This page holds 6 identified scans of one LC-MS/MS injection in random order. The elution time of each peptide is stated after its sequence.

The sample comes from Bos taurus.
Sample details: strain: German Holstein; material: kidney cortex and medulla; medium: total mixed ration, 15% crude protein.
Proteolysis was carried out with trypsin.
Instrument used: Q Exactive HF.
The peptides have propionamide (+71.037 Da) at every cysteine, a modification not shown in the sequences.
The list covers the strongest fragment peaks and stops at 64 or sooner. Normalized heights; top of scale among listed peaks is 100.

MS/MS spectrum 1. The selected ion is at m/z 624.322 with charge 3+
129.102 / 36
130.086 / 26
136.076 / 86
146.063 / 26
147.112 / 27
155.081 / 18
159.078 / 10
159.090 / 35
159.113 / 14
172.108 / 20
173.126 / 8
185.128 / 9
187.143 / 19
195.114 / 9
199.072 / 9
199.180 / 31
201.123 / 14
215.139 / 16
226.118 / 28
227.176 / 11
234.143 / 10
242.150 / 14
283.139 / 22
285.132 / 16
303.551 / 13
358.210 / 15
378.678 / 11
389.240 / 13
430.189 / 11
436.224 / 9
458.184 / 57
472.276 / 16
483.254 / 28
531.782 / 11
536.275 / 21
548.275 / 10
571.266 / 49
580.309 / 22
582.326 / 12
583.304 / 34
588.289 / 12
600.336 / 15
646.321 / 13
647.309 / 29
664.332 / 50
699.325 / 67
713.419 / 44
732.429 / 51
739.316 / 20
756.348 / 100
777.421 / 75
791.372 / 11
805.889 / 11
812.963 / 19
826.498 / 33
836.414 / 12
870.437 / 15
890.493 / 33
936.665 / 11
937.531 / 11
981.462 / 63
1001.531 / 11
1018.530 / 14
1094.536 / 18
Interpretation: (ac)-MFHLQGPQLLQM(ox)LEK (high)
What each peak is:
  147.112 y1
  389.240 y3
  536.275 y4
  664.332 y5
  777.421 y6
  890.493 y7
  458.184 b3
  571.266 b4
  699.325 b5
  756.348 b6
  378.678 b6++
  981.462 b8
  1094.536 b9
  129.102 y1-H2O
  130.086 y1-NH3
  472.276 y4-CH4SO
  600.336 y5-CH4SO
  646.321 y5-H2O
  647.309 y5-NH3
  713.419 y6-CH4SO
  826.498 y7-CH4SO
  1001.531 y8-NH3
  739.316 b6-NH3
  146.063 a1
  430.189 a3
  155.081 int GP
  199.180 int LL-CO
  226.118 int PQ
  227.176 int LL
  242.150 int LQ
  283.139 int QGP
  285.132 int FH
Recorded at 82.6 min

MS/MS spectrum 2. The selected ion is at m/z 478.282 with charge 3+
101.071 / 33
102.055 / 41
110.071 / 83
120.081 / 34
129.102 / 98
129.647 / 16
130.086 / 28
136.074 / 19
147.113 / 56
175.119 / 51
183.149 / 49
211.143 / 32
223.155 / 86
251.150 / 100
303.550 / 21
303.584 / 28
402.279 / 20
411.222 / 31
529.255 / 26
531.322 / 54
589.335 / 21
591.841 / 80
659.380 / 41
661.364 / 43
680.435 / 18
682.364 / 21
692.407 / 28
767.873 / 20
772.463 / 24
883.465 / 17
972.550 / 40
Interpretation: HLPLAELQEVKR (high)
What each peak is:
  175.119 y1
  402.279 y3
  531.322 y4
  659.380 y5
  772.463 y6
  972.550 y8
  591.841 y10++
  251.150 b2
  661.364 b6
  223.155 a2
  183.149 int LP-CO
  211.143 int LP
  411.222 int PLAE
  101.071 immonium Q
  102.055 immonium E
  110.071 immonium H
Recorded at 52.6 min

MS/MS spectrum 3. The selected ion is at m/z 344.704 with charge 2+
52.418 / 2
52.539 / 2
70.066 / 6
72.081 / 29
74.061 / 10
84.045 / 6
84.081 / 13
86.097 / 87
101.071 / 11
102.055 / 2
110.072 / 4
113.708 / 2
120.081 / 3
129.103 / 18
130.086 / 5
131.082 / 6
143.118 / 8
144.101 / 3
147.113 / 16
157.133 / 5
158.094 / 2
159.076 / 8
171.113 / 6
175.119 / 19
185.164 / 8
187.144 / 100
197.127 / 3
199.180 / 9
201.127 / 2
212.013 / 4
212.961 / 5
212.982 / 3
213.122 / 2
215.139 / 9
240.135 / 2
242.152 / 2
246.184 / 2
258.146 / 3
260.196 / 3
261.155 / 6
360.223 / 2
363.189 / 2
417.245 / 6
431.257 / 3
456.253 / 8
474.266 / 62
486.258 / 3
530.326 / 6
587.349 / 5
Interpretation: TGVAVNK (high)
What each peak is:
  147.113 y1
  261.155 y2
  360.223 y3
  431.257 y4
  530.326 y5
  587.349 y6
  159.076 b2
  258.146 b3
  129.103 y1-H2O
  130.086 y1-NH3
  240.135 b3-H2O
  74.061 a1
  131.082 a2
  72.081 immonium V
  84.081 immonium K-NH3
Recorded at 25.3 min

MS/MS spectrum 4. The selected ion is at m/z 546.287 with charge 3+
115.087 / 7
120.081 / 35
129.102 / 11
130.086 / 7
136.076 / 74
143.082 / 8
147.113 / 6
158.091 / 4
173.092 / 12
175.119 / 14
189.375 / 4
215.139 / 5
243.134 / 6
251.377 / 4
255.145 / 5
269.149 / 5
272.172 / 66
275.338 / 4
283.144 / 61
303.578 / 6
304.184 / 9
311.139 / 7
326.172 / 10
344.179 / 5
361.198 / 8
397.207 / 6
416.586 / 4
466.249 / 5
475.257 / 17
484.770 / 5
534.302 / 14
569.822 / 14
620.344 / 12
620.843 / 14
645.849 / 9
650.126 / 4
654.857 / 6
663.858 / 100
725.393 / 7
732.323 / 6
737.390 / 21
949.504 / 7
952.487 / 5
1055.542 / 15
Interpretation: YFSTAVSRPGLGEPR (high)
What each peak is:
  175.119 y1
  272.172 y2
  725.393 y7
  484.770 y9++
  534.302 y10++
  569.822 y11++
  620.344 y12++
  663.858 y13++
  737.390 y14++
  311.139 b2
  158.091 y1-NH3
  255.145 y2-NH3
  654.857 y13-H2O++
  283.144 a2
  173.092 int TA
  397.207 int LGEP
  120.081 immonium F
  136.076 immonium Y
  620.843 y12++ iso1
Recorded at 42.7 min

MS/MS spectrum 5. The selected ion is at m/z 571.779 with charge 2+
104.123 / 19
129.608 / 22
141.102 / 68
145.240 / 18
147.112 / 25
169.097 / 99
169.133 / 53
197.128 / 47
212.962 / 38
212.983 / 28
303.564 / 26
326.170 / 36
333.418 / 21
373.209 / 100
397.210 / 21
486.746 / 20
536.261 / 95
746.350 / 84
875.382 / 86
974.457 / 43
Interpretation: APVEGMGQPEK (high)
What each peak is:
  147.112 y1
  373.209 y3
  746.350 y7
  875.382 y8
  974.457 y9
  536.261 y10++
  169.097 b2
  397.210 b4
  141.102 a2
  169.133 int PV-CO
  197.128 int PV
  326.170 int PVE
Recorded at 23.3 min

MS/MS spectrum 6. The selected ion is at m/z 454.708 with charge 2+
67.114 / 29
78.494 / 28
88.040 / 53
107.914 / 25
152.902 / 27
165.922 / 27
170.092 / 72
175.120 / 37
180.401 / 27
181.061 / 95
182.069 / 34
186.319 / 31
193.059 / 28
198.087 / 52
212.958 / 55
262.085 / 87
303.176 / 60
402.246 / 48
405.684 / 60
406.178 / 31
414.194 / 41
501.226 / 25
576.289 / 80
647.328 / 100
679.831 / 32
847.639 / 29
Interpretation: NM(ox)ACVQR (high)
What each peak is:
  175.120 y1
  303.176 y2
  402.246 y3
  576.289 y4
  647.328 y5
  262.085 b2
  198.087 b2-CH4SO
Recorded at 8.9 min